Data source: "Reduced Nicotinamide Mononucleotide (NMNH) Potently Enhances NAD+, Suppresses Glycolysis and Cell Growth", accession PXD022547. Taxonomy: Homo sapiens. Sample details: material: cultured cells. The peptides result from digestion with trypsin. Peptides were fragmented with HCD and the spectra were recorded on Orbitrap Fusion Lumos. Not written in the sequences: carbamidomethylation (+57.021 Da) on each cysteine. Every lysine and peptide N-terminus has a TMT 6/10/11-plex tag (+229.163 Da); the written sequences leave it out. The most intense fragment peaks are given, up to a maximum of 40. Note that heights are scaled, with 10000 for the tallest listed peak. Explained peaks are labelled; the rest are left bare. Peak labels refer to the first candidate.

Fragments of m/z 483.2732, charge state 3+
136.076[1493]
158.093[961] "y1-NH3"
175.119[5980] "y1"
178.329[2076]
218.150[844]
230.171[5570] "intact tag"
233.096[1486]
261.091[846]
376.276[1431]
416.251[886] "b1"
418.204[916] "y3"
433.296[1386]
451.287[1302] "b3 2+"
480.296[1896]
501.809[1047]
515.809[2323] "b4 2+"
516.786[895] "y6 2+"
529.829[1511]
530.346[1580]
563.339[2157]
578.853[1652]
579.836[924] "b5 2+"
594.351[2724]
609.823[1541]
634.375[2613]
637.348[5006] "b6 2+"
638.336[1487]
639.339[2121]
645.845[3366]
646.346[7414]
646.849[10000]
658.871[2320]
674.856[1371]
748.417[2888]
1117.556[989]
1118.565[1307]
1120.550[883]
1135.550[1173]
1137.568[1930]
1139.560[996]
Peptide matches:
1. WQKEQDR, 0.98
Modified residues: only the fixed ones
Formula: C58[13C]8H104N16[15N]2O18
Mass error: -0.5 ppm
Matched intensity: 28%
Bonds covered: 5 of 6
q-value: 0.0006
Protein: LIM domain only protein 7 (LMO7, Q8WWI1)
Residues: 1237-1243
Order taken from the database: Q2-K3